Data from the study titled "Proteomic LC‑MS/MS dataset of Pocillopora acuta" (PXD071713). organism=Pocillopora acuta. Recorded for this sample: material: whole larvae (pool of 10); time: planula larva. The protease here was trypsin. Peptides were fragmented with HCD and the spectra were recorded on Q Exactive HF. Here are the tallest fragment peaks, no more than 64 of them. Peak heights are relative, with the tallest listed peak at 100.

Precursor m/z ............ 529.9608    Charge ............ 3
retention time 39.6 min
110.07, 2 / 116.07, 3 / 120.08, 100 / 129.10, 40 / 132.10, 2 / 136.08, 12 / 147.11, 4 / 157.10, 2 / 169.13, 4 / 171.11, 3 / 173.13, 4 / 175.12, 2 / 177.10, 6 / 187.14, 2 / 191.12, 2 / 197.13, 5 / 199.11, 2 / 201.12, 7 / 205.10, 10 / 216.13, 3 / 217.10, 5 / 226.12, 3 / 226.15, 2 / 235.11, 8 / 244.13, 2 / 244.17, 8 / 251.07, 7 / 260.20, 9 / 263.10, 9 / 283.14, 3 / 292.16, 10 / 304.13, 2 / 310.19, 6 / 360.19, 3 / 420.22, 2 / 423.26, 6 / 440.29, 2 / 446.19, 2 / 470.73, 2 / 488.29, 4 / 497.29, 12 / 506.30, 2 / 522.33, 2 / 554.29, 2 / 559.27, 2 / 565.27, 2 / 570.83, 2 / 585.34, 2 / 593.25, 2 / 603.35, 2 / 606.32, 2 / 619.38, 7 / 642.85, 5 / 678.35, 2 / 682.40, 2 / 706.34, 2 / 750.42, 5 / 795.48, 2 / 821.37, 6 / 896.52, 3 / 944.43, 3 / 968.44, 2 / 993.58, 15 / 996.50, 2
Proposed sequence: FGVSGFPTLKYFPK 0.90
Modifications: none; Formula: C80H114N16O18; Theoretical neutral mass: 1586.8497 Da; Share of listed intensity explained: 66%; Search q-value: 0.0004; Order taken from the database: F1-G2, S4-G5, Y11-F12
Peak labels:
110.07, 2 "?" / 116.07, 3 "?" / 120.08, 100 "immonium F" / 129.10, 40 "y1-H2O" / 132.10, 2 "?" / 136.08, 12 "immonium Y" / 147.11, 4 "y1" / 157.10, 2 "int. GV" / 169.13, 4 "?" / 171.11, 3 "int. PT-CO" / 173.13, 4 "?" / 175.12, 2 "?" / 177.10, 6 "a2" / 187.14, 2 "?" / 191.12, 2 "?" / 197.13, 5 "?" / 199.11, 2 "int. PT" / 201.12, 7 "?" / 205.10, 10 "b2" / 216.13, 3 "?" / 217.10, 5 "?" / 226.12, 3 "int. GVS-H2O" / 226.15, 2 "y2-H2O" / 235.11, 8 "?" / 244.13, 2 "int. GVS" / 244.17, 8 "y2" / 251.07, 7 "?" / 260.20, 9 "?" / 263.10, 9 "?" / 283.14, 3 "?" / 292.16, 10 "int. KY" / 304.13, 2 "?" / 310.19, 6 "?" / 360.19, 3 "?" / 420.22, 2 "?" / 423.26, 6 "?" / 440.29, 2 "int. PTLK" / 446.19, 2 "?" / 470.73, 2 "?" / 488.29, 4 "y8-H2O++" / 497.29, 12 "y8++" / 506.30, 2 "int. TLKY" / 522.33, 2 "?" / 554.29, 2 "y4" / 559.27, 2 "?" / 565.27, 2 "?" / 570.83, 2 "y9++" / 585.34, 2 "?" / 593.25, 2 "?" / 603.35, 2 "int. PTLKY" / 606.32, 2 "?" / 619.38, 7 "?" / 642.85, 5 "y11++" / 678.35, 2 "?" / 682.40, 2 "y5" / 706.34, 2 "?" / 750.42, 5 "int. PTLKYF" / 795.48, 2 "y6" / 821.37, 6 "?" / 896.52, 3 "y7" / 944.43, 3 "?" / 968.44, 2 "?" / 993.58, 15 "y8" / 996.50, 2 "?"